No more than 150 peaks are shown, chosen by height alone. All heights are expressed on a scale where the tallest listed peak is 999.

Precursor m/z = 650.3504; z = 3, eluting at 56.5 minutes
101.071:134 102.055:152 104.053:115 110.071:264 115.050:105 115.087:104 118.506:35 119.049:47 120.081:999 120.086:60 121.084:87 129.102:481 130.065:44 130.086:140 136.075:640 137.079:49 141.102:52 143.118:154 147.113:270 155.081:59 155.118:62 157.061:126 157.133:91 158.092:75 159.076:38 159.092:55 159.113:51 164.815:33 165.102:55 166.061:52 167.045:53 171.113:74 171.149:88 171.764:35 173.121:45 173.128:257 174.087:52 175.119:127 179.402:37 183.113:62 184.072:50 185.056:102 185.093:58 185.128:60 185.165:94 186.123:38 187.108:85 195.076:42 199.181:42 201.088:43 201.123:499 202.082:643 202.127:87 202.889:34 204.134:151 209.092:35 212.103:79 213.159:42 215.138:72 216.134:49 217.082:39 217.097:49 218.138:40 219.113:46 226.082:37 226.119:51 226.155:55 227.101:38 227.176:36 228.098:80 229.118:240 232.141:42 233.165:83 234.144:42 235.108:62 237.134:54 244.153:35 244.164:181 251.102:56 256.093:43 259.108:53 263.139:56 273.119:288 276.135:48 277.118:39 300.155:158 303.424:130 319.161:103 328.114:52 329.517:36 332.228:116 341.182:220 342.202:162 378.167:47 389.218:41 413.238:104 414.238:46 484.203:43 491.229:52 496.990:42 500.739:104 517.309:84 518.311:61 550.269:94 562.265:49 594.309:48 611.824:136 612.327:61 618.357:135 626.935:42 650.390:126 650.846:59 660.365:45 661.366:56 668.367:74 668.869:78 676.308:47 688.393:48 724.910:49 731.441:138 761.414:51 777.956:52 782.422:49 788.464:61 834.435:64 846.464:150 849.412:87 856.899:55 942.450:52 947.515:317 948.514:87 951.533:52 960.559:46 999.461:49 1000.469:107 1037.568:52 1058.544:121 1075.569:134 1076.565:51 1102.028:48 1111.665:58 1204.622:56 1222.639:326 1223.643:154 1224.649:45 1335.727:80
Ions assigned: 101.071 imm. Q, 120.081 imm. F, 121.084 imm. F isotope, 129.102 y1-H2O, 130.086 y1-NH3, 147.113 y1, 174.087 a2, 184.072 b2-H2O, 185.056 b2-NH3, 202.082 b2, 256.093 b3-NH3, 273.119 b3, 300.155 int(ALD), 332.228 y2, 342.202 int(LDI), 389.218 int(IFQ), 413.238 int(ALDI), 414.238 int(ALDI) isotope, 484.203 b5-NH3, 517.309 y4, 611.824 y10++, 612.327 y10++ isotope, 618.357 y5, 668.367 y11++, 668.869 y11++ isotope, 724.910 y12++, 731.441 y6, 782.422 y13++, 846.464 y7, 947.515 y8, 948.514 y8 isotope, 1058.544 y9-NH3, 1075.569 y9, 1076.565 y9 isotope, 1204.622 y10-H2O, 1222.639 y10, 1223.643 y10 isotope, 1224.649 y10 2nd isotope, 1335.727 y11
Likeliest peptide: SNALDIIFQTDLTGQK(+57.02)K
How sure: 75%
Could also be: something else (25%)
Observed mass: 1948.029 Da

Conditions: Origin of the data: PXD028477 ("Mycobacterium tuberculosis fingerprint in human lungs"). Organisms in this study: Homo sapiens and Mycobacterium tuberculosis H37Rv. Conditions of this sample: material: exhaled breath condensate; extract: total protein, trypsin digest. For digestion, trypsin was used. The instrument was Q Exactive HF-X.